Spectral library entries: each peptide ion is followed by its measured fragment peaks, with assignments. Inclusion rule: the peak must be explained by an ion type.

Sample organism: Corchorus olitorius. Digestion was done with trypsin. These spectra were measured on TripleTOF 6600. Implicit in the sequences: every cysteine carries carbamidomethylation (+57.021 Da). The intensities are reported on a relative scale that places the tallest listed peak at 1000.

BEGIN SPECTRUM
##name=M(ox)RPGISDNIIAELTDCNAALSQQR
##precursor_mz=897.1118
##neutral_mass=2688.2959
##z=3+
m/z (Th)	RelativeIntensity	Annotation
215.139	105	internal LT
303.180	153	y2
431.242	267	y3
500.767	298	b9 2+
515.252	147	y9-H2O 2+
518.271	1000	y4
631.344	317	y5
657.338	146	b12 2+
658.352	210	b6
702.374	323	y6
887.394	231	b8
887.469	274	y8
982.474	146	b9-H2O
1000.471	527	b9
1047.503	683	y9
1086.546	105	b20 2+
1113.544	210	b10
1162.536	435	y10
1184.594	188	b11
1245.538	126	y11-H2O
1249.673	399	b12-CH4SO
1263.579	803	y11
1313.631	281	b12
1376.623	139	y12
1505.738	147	y13
1559.727	169	y14-NH3
1576.714	169	y14
END SPECTRUM
Conf.: good